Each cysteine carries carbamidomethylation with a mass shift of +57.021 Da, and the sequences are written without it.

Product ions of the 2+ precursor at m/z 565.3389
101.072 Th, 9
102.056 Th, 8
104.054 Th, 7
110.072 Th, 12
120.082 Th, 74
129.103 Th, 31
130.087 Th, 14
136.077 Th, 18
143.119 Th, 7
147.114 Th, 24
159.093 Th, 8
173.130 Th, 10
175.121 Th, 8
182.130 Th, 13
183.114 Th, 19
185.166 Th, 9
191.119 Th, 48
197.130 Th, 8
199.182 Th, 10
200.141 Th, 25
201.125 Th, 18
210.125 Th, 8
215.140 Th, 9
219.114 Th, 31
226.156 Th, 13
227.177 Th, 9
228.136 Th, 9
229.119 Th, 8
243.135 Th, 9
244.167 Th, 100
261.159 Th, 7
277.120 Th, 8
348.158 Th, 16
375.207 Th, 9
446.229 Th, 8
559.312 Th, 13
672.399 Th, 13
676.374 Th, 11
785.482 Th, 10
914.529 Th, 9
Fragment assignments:
a1: 101.072
immonium M: 104.054
y1-H2O: 129.103
y1-NH3: 130.087
y1: 147.114
a2: 200.141
b2-H2O: 210.125
y2-H2O: 226.156
b2: 228.136
y2: 244.167
y3: 375.207
y6: 676.374
Candidate: QVLLTSIMPK [99%]
PTMs: none | Formula: C51H92N12O14S | Precursor error: +4.9 ppm | Bonds covered: 5 of 9 | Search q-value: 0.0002 | Organism: Candida albicans | Residues whose order the peaks leave open: Q1-V2, T5-I7

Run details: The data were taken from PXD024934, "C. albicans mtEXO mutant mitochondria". Origin (species): Candida albicans. The sample: material: isolated mitochondria; extract: FASP trypsin digest. The proteins were cleaved with trypsin. The fragmentation method was HCD, and the measurements were made on LTQ Orbitrap Elite.